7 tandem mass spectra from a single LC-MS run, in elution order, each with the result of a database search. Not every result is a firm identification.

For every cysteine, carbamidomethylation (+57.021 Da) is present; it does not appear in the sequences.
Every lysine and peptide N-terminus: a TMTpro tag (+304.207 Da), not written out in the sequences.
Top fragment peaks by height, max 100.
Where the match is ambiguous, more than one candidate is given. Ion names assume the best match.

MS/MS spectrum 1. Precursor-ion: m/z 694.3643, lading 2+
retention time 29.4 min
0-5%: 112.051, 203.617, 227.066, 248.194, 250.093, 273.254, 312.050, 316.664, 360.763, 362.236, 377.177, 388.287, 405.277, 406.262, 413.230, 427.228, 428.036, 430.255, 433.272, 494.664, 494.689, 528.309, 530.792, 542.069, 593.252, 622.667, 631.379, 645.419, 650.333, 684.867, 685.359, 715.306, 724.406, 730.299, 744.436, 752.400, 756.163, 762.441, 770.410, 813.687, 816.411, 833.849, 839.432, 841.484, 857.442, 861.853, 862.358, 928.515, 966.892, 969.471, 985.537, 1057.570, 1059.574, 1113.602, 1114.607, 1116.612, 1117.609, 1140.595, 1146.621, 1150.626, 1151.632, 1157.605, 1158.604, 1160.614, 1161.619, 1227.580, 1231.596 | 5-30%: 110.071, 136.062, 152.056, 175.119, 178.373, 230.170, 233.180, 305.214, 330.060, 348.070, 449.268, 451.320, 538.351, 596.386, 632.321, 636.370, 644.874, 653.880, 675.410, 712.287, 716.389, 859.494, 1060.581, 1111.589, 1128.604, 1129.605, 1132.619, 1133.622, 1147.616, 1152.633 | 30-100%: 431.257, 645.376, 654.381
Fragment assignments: 451.32: y1 | 538.35: y2 | 675.41: y3 | 762.44: y4 | 859.49: y5 | 430.26: y5 2+ | 362.24: b1 | 744.44: y4-H2O | 841.48: y5-H2O | 928.52: y6-H3PO4 | 431.26: b2-H3PO4 | 528.31: b3-H3PO4 | 752.40: b5-H3PO4 | 839.43: b6-H3PO4 | 645.38: prec-H3PO4 2+ | 685.36: prec-H2O 2+ | 110.07: immonium H | 305.21: cleaved tag
Proposed peptides:
- GS[+79.9663]PSHSK (confident, 99%)
Calculated mass: 1386.7154 Da

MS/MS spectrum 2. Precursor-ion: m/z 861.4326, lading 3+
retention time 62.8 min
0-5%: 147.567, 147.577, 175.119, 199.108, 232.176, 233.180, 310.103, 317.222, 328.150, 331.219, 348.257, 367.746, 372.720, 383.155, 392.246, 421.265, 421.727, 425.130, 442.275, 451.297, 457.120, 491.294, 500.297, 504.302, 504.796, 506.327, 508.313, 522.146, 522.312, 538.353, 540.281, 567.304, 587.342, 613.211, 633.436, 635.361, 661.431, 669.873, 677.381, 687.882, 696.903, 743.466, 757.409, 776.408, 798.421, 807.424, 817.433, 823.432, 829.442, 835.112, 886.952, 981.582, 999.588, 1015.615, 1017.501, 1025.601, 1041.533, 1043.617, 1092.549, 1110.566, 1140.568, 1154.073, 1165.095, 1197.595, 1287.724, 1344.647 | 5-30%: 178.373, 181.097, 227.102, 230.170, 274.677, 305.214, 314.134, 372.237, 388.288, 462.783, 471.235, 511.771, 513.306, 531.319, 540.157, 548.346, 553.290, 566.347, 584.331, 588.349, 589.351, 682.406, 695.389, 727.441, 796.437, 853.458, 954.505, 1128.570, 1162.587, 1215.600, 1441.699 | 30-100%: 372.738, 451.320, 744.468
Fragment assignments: 451.32: y1 | 566.35: y2 | 695.39: y3 | 796.44: y4 | 853.46: y5 | 954.51: y6 | 1041.53: y7 | 1128.57: y8 | 1215.60: y9 | 1344.65: y10 | 1441.70: y11 | 392.25: b1 | 548.35: b2 | 274.68: b2 2+ | 661.43: b3 | 331.22: b3 2+ | 421.73: b4 2+ | 677.38: y3-H2O | 1110.57: y8-H2O | 1197.60: y9-H2O | 531.32: b2-NH3 | 744.47: b4-H3PO4 | 372.74: b4-H3PO4 2+ | 421.27: b5-H3PO4 2+ | 511.77: b6-H2O 2+ | 1043.62: b7-H3PO4 | 522.31: b7-H3PO4 2+ | 635.36: b9-H3PO4 2+ | 1017.50: b17-H3PO4 2+ | 633.44: a3 | 181.10: internal-PT-H2O | 199.11: internal-PT | 227.10: internal-PE | 314.13: internal-PES | 328.15: internal-TPE | 305.21: cleaved tag
Proposed peptides:
- SRLT[+79.9663]PTTPESSSTGTEDK (confident, 99%)
Calculated mass: 2581.2770 Da

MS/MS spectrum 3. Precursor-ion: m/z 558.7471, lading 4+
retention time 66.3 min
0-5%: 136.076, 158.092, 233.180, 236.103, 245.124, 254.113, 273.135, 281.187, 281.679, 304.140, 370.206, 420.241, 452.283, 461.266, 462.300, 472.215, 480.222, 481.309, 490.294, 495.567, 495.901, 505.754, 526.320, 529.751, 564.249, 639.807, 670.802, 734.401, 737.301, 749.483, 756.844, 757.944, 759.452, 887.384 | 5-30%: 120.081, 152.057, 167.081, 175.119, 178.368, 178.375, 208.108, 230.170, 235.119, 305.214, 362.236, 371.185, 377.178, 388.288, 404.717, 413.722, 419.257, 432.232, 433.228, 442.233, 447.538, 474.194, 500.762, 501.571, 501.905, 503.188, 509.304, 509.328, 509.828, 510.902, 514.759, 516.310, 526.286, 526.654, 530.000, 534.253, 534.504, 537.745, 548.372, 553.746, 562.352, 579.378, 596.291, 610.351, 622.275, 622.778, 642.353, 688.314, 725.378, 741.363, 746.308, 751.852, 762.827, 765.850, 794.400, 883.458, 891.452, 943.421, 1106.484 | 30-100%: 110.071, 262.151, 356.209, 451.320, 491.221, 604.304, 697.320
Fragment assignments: 175.12: y1 | 262.15: y2 | 377.18: y3 | 491.22: y4 | 604.30: y5 | 741.36: y6 | 371.19: y6 2+ | 943.42: y8 | 472.22: y8 2+ | 1106.48: y9 | 553.75: y9 2+ | 622.28: y10 2+ | 670.80: y11 2+ | 447.54: y11 3+ | 362.24: b1 | 509.30: b2 | 610.35: b3 | 725.38: b4 | 746.31: b10 2+ | 158.09: y1-NH3 | 245.12: y2-NH3 | 474.19: y4-NH3 | 762.83: y13-H3PO4 2+ | 794.40: b5-H3PO4 | 891.45: b6-H3PO4 | 514.76: b7-H3PO4 2+ | 596.29: b8-H3PO4 2+ | 639.81: b9-H3PO4 2+ | 697.32: b10-H3PO4 2+ | 737.30: b10-H2O 2+ | 765.85: b11-H3PO4 2+ | 481.31: a2 | 534.25: prec-H3PO4 4+ | 235.12: internal-PH | 480.22: internal-DHLN | 503.19: internal-HYSD | 110.07: immonium H | 120.08: immonium F | 136.08: immonium Y | 305.21: cleaved tag | 534.50: prec-H3PO4 4+ isotope | 622.78: y10 2+ isotope
Proposed peptides:
- GFTDS[+79.9663]PHYSDHLNDSR (confident, 99%)
Calculated mass: 2230.9605 Da

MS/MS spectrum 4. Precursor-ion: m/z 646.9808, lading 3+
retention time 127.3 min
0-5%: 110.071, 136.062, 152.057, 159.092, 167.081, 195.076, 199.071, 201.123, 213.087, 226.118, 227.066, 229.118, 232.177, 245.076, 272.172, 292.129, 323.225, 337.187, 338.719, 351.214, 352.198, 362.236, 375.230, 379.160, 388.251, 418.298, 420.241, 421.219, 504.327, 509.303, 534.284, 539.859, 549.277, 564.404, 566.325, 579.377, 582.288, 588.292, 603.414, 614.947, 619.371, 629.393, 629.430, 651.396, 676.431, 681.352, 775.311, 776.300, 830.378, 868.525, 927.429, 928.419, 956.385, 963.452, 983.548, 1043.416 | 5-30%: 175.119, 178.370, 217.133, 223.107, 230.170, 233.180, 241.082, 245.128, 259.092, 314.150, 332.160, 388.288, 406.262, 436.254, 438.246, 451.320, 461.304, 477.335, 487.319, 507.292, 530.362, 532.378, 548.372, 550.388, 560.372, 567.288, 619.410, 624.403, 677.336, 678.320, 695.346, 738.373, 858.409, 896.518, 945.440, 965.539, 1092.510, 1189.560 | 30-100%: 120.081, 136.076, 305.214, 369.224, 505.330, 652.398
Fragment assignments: 175.12: y1 | 272.17: y2 | 369.22: y3 | 956.39: y7 | 1043.42: y8 | 406.26: b1 | 505.33: b2 | 652.40: b3 | 896.52: b5 | 983.55: b6 | 351.21: y3-H2O | 352.20: y3-NH3 | 438.25: y4-H3PO4 | 567.29: y5-H3PO4 | 695.35: y6-H3PO4 | 775.31: y6-H2O | 776.30: y6-NH3 | 858.41: y7-H3PO4 | 945.44: y8-H3PO4 | 1092.51: y9-H3PO4 | 1189.56: y10-H3PO4 | 487.32: b2-H2O | 965.54: b6-H2O | 477.34: a2 | 624.40: a3 | 868.53: a5 | 217.13: internal-FP-CO | 245.13: internal-FP | 292.13: internal-YQ | 314.15: internal-PFS-H2O | 332.16: internal-PFS | 379.16: internal-SYQ | 120.08: immonium F | 136.08: immonium Y | 305.21: cleaved tag
Proposed peptides:
- TVFPFSYQES[+79.9663]PPR (confident, 99%)
Calculated mass: 1937.9249 Da

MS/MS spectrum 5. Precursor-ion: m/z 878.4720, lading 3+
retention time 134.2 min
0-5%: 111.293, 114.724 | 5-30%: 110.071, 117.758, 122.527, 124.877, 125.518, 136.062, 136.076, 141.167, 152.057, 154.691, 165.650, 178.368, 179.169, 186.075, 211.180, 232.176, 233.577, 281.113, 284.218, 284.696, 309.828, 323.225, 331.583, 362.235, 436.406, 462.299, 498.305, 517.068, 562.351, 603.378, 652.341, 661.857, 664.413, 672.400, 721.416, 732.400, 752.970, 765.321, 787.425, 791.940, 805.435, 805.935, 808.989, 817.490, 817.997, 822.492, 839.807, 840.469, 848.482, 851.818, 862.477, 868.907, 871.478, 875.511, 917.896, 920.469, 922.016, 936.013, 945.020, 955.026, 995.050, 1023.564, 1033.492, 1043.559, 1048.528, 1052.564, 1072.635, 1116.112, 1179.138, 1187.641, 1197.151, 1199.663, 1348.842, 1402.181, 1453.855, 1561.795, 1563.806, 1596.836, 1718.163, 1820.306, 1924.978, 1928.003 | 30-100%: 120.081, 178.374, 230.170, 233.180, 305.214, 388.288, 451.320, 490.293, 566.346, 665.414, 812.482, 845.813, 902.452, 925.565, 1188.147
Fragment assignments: 451.32: y1 | 566.35: y2 | 665.41: y3 | 812.48: y4 | 925.57: y5 | 1072.64: y6 | 752.97: y7 2+ | 817.49: y8 2+ | 362.24: b1 | 490.29: b2 | 603.38: b3 | 1023.56: y12-H3PO4 2+ | 672.40: b4-H3PO4 | 787.43: b5-H3PO4 | 902.45: b6-H3PO4 | 732.40: b8-H3PO4 2+ | 805.94: b9-H3PO4 2+ | 862.48: b10-H3PO4 2+ | 936.01: b11-H3PO4 2+ | 462.30: a2 | 845.81: prec-H3PO4 3+ | 562.35: internal-EK | 120.08: immonium F | 305.21: cleaved tag | 818.00: y8 2+ isotope
Proposed peptides:
- GQLS[+79.9663]DDEKFLFVDK (confident, 99%)
Calculated mass: 2632.3971 Da

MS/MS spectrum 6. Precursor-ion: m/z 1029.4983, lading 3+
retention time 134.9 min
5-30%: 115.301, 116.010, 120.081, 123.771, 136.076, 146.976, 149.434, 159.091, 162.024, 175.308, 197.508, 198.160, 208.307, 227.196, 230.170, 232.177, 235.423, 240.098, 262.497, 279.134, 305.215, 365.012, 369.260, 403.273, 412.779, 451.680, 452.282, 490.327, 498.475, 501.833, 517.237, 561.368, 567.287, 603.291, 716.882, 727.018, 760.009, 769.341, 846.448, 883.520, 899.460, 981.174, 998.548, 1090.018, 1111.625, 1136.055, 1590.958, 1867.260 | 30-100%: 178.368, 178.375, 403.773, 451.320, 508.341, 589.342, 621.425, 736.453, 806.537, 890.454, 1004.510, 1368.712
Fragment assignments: 451.32: y1 | 508.34: y2 | 621.43: y3 | 736.45: y4 | 883.52: y5 | 998.55: y6 | 1111.63: y7 | 369.26: b1 2+ | 490.33: y2-H2O | 806.54: b2-H3PO4 | 403.77: b2-H3PO4 2+ | 501.83: b4-H3PO4 2+ | 120.08: immonium F | 305.22: cleaved tag
Proposed peptides:
- KS[+79.9663]PVFS[+79.9663]DEDSDLDFDIGK (tentative, 60%)
- KS[+79.9663]PVFSDEDS[+79.9663]DLDFDIGK (tentative, 40%)
These differ only in where the modification sits.

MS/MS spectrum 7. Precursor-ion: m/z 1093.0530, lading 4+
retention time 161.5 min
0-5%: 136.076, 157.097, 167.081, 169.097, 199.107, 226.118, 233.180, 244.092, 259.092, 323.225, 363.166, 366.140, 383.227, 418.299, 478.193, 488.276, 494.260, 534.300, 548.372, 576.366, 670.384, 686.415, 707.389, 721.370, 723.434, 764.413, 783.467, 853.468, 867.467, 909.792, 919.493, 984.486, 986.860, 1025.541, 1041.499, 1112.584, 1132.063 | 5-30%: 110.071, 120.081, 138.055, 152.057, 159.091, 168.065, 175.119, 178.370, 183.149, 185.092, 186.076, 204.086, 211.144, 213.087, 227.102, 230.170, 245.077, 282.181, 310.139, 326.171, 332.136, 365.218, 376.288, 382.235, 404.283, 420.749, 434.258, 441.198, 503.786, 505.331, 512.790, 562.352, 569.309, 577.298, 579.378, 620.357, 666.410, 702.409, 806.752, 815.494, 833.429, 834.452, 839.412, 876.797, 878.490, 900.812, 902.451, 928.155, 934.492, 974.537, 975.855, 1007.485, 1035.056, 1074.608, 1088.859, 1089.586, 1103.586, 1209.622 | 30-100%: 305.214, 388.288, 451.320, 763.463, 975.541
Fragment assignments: 451.32: y1 | 579.38: y2 | 666.41: y3 | 763.46: y4 | 382.24: y4 2+ | 878.49: y5 | 975.54: y6 | 488.28: y6 2+ | 1074.61: y7 | 404.28: b1 | 505.33: b2 | 620.36: b3 | 707.39: b4 | 764.41: b5 | 562.35: y2-NH3 | 833.43: b6-H3PO4 | 902.45: b11-H3PO4 2+ | 376.29: a1 | 282.18: internal-PIA | 310.14: internal-PDP | 326.17: internal-DPI | 383.23: internal-PIAT | 494.26: internal-PDPIA | 569.31: internal-PIATW | 110.07: immonium H | 136.08: immonium Y | 159.09: immonium W | 305.21: cleaved tag
Proposed peptides:
- VTDSGS[+79.9663]S[+79.9663]EEKLYSLHPDPIATWLVPDPSQK (tentative, 55%)
- VTDSGS[+79.9663]SEEKLYS[+79.9663]LHPDPIATWLVPDPSQK (doubtful, 10%)
- VTDSGSS[+79.9663]EEKLYS[+79.9663]LHPDPIATWLVPDPSQK (doubtful, 5%)
- VTDSGS[+79.9663]SEEKLYSLHPDPIAT[+79.9663]WLVPDPSQK (doubtful, 5%)
These differ only in where the modification sits.

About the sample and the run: Taxon: Mus musculus. Sample details: material: pancreas tissue; extract: phosphopeptide enrichment (Fe-NTA). The digestion used trypsin. The fragmentation method was HCD, and the measurements were made on Orbitrap Fusion Lumos.